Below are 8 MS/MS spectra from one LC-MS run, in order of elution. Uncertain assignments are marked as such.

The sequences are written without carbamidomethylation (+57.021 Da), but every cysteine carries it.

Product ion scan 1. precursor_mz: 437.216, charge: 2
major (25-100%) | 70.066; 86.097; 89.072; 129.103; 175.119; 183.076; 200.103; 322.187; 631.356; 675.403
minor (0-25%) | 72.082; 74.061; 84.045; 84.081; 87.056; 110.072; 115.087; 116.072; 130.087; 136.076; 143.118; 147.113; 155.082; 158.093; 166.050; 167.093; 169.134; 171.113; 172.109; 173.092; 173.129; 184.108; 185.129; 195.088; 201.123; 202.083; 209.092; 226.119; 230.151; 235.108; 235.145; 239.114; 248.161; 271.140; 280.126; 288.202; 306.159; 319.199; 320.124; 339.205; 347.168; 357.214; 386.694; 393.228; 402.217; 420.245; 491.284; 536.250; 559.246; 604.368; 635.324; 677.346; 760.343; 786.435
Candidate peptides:
- THVTEMR | 80%
Peak annotations: 175.119 = y1, 306.159 = y2, 536.250 = y4, 635.324 = y5, 386.694 = y6++, 239.114 = b2, 158.093 = y1-NH3, 74.061 = a1, 72.082 = V immonium, 84.045 = E-H2O immonium, 110.072 = H immonium

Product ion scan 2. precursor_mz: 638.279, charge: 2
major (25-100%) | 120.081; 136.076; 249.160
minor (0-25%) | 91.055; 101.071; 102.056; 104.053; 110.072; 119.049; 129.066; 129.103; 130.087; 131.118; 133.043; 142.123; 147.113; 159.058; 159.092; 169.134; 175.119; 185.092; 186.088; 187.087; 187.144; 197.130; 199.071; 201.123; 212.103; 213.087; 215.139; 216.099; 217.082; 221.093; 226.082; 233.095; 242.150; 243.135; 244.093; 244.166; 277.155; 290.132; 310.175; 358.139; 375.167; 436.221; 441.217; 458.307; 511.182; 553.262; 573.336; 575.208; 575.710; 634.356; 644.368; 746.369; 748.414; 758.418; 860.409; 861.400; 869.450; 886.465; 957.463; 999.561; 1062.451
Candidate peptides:
- YGENEIEMYK | 55%
Peak annotations: 147.113 = y1, 310.175 = y2, 441.217 = y3, 221.093 = b2, 129.103 = y1-H2O, 130.087 = y1-NH3, 575.208 = b5-H2O, 102.056 = E immonium, 104.053 = M immonium, 136.076 = Y immonium

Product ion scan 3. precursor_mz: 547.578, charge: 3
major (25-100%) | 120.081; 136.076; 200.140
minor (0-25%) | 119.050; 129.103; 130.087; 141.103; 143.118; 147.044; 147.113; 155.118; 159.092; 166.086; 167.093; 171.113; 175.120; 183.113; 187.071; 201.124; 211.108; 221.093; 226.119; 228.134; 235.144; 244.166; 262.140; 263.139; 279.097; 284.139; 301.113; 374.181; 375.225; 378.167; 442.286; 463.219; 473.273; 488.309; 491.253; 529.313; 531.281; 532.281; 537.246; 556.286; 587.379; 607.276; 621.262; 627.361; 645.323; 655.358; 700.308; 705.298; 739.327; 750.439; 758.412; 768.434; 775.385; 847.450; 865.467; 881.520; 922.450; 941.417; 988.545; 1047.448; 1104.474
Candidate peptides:
- YGENVHYEAFGHAF | 55%
Peak annotations: 166.086 = y1, 374.181 = y3, 941.417 = y8, 739.327 = y13++, 221.093 = b2, 700.308 = b6, 301.113 = int(GEN), 120.081 = F immonium, 136.076 = Y immonium

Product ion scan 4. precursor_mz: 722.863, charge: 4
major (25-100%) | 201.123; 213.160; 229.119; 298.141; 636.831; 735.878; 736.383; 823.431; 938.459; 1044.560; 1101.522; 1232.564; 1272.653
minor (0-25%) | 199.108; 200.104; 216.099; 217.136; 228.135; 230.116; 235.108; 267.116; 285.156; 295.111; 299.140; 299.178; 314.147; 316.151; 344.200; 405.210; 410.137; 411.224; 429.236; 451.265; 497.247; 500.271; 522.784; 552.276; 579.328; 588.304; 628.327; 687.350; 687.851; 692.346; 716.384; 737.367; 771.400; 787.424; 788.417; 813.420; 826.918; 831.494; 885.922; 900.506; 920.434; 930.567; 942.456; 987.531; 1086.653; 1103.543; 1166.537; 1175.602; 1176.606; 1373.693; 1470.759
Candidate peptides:
- DLSLAQNASTNTQAPTPMGSLAHQIYR isolated at M+3 | 65%
- DLSLAQNASTN[Deamidated]TQAPTPMGSLAHQIYR isolated at M+2 | 20%
- DLSLAQN[Deamidated]ASTNTQAPTPMGSLAHQIYR isolated at M+2 | 5%
- DLSLAQNASTNTQ[Deamidated]APTPMGSLAHQIYR isolated at M+2 | 5%
Peak annotations under the best match: 451.265 = y3, 579.328 = y4, 716.384 = y5, 787.424 = y6, 900.506 = y7, 987.531 = y8, 1044.560 = y9, 522.784 = y9++, 1175.602 = y10, 588.304 = y10++, 1272.653 = y11, 636.831 = y11++, 1373.693 = y12, 687.350 = y12++, 1470.759 = y13, 735.878 = y13++, 771.400 = y14++, 229.119 = b2, 316.151 = b3, 429.236 = b4, 500.271 = b5, 628.327 = b6, 813.420 = b8, 826.918 = y15-NH3++, 298.141 = b3-H2O, 411.224 = b4-H2O, 201.123 = a2, 199.108 = int(PT), 200.104 = int(AQ), 216.099 = int(TN), 230.116 = int(TQ), 314.147 = int(AQN), 687.851 = y12++ isotope, 736.383 = y13++ isotope, 1176.606 = y10 isotope

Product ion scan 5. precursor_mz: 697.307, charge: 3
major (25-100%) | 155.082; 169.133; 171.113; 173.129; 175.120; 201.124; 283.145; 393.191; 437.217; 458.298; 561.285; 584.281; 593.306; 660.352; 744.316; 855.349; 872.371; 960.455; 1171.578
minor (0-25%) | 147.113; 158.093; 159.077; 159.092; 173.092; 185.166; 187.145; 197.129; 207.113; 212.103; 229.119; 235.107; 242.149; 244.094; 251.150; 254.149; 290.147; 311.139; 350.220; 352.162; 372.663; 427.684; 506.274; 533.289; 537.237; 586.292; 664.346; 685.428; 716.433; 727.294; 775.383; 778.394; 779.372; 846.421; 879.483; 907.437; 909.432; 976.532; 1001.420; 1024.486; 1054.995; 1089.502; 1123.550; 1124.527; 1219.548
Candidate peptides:
- YFIHVDANEEQCFFDR | 99%
Elemental formula: C94H128N24O29S
Calculated mass: 2088.9000 Da
Backbone bonds with an ion: 13 of 15
Order not shown by the fragments: Y1-F2, I3-H4
Peak annotations: 175.120 = y1, 290.147 = y2, 437.217 = y3, 584.281 = y4, 744.316 = y5, 372.663 = y5++, 872.371 = y6, 1001.420 = y7, 311.139 = b2, 561.285 = b4, 660.352 = b5, 775.383 = b6, 846.421 = b7, 960.455 = b8, 1089.502 = b9, 158.093 = y1-NH3, 727.294 = y5-NH3, 855.349 = y6-NH3, 427.684 = y6-H2O++, 283.145 = a2, 533.289 = a4, 244.094 = int(NE), 251.150 = int(IH), 350.220 = int(IHV), 352.162 = int(HVD)

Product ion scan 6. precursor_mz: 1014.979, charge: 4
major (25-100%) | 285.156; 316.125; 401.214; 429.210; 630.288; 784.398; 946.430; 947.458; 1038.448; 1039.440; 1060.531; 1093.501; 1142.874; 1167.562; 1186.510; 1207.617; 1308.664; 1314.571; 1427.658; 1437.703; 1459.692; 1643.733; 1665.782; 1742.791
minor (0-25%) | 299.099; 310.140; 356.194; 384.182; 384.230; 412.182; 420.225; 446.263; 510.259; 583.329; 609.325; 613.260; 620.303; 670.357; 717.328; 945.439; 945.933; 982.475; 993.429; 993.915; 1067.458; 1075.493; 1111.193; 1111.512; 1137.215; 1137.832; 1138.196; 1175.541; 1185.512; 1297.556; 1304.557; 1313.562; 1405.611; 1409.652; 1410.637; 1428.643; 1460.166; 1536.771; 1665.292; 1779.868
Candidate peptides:
- NSGGINSPPDSIVMESHPSWGQGGQVETFLYNSHGIEK isolated at M+1 | 90%
Elemental formula: C176H263N49O60S
Calculated mass: 4054.8756 Da
Backbone bonds with an ion: 18 of 37
Order not shown by the fragments: N1-G4, N6-S7, P9-V13, M14-H17, P18-W20, Q22-Q25, G35-K38
Peak annotations: 446.263 = y4, 583.329 = y5, 670.357 = y6, 784.398 = y7, 947.458 = y8, 1060.531 = y9, 1207.617 = y10, 1308.664 = y11, 1437.703 = y12, 1536.771 = y13, 982.475 = y18++, 1167.562 = y21++, 1409.652 = y25++, 1665.292 = y30++, 1142.874 = y31+++, 316.125 = b4, 429.210 = b5, 630.288 = b7, 1075.493 = b21++, 384.182 = y7-NH3++, 299.099 = b4-NH3, 412.182 = b5-NH3, 613.260 = b7-NH3, 1038.448 = b20-NH3++, 401.214 = a5, 285.156 = int(GIN), 310.140 = int(PPD), 510.259 = int(PPDSI), 609.325 = int(PPDSIV), 1665.782 = y30++ isotope

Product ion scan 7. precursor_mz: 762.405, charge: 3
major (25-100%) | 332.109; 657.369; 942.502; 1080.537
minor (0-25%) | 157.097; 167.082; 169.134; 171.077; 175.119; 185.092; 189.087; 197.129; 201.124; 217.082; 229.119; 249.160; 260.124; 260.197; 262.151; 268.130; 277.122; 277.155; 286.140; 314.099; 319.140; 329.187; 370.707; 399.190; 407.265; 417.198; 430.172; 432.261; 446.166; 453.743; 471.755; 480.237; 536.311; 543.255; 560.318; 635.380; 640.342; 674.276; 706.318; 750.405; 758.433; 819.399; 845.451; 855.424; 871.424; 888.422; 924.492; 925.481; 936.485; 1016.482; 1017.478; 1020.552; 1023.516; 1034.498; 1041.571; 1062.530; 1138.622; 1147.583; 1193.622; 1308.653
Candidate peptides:
- YLFN[Ammonia-loss]GQLSAGLPVPSTPQGISR | 55%
- YLFNGQ[Ammonia-loss]LSAGLPVPSTPQGISR | 20%
Peak annotations under the best match: 175.119 = y1, 262.151 = y2, 432.261 = y4, 560.318 = y5, 657.369 = y6, 329.187 = y6++, 845.451 = y8, 942.502 = y9, 471.755 = y9++, 1041.571 = y10, 1138.622 = y11, 277.155 = b2, 706.318 = b6, 819.399 = b7, 1034.498 = b10, 1147.583 = b11, 640.342 = y6-NH3, 370.707 = y7-H2O++, 924.492 = y9-H2O, 925.481 = y9-NH3, 888.422 = b8-H2O, 1016.482 = b10-H2O, 1017.478 = b10-NH3, 249.160 = a2, 157.097 = int(PS-CO), 167.082 = int(PS-H2O), 169.134 = int(PV-CO), 171.077 = int(ST-H2O), 185.092 = int(PS), 189.087 = int(ST), 197.129 = int(PV), 201.124 = int(LS), 268.130 = int(PST-H2O), 286.140 = int(PST), 407.265 = int(LPVP), 430.172 = int(FN[Ammonia-loss]GQ)

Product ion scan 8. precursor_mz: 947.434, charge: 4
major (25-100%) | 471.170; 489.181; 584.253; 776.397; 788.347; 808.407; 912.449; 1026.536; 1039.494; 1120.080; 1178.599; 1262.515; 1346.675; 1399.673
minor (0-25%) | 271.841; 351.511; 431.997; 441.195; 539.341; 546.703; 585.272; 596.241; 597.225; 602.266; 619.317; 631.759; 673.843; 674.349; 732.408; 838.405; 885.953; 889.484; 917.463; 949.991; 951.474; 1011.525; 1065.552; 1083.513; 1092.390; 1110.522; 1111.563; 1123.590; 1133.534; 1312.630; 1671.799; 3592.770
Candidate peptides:
- FGDPDECAEAVAFLVSDEASYISGETIGINGGMHAR isolated at M+1 | 60%
Peak annotations: 912.449 = y9, 1312.630 = y13, 1399.673 = y14, 838.405 = y16++, 917.463 = y18++, 1039.494 = y20++, 1092.390 = b10, 1262.515 = b12, 619.317 = y12-H2O++

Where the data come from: The proteins were cleaved with trypsin. Fragmentation was done with HCD.